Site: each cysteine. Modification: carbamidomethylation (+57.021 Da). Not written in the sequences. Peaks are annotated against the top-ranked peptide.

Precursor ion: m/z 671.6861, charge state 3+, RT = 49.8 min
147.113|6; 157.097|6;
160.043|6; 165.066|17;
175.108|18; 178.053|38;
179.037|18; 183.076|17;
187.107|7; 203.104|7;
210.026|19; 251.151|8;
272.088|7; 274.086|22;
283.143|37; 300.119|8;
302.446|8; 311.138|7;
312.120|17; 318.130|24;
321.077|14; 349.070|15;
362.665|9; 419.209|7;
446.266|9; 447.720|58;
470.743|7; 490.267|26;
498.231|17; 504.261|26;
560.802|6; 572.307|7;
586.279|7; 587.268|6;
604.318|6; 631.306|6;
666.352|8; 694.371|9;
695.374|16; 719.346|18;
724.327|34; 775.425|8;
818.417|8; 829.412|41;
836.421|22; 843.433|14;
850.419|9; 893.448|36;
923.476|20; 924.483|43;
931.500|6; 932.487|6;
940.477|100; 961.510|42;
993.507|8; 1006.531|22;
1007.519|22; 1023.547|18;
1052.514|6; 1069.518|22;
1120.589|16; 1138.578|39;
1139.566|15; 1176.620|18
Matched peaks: y2 175.108, y5 498.231, y8 836.421, y9 893.448, y10 1006.531, b5 587.268, b6 724.327, b6 2+ 362.665, b7 2+ 419.209, b8 2+ 447.720, b9 1007.519, b9 2+ 504.261, b10 1120.589, b10 2+ 560.802, y2-H2O 157.097, y8-H2O 818.417
Leading candidate: KAEEEHLGILGPQLHADVG
Match probability: 99%
Modifications: none | Precursor mass error: +1.9 ppm | Bonds covered: 9 of 18 | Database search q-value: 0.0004 | From protein: Ceruloplasmin (CP, P00450) | Protein's organism: Homo sapiens | Cleavage: one end was not made by the enzyme

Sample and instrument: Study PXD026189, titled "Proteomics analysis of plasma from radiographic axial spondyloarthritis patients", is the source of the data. Origin (species): Homo sapiens. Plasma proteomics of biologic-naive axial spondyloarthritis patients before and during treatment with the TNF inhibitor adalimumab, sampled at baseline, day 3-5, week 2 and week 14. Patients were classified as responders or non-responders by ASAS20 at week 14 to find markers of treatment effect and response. Sample details: material: depleted plasma; treatment: adalimumab; clinical group: axial spondyloarthritis, responder. Protease: trypsin. Instrument used: Q Exactive HF.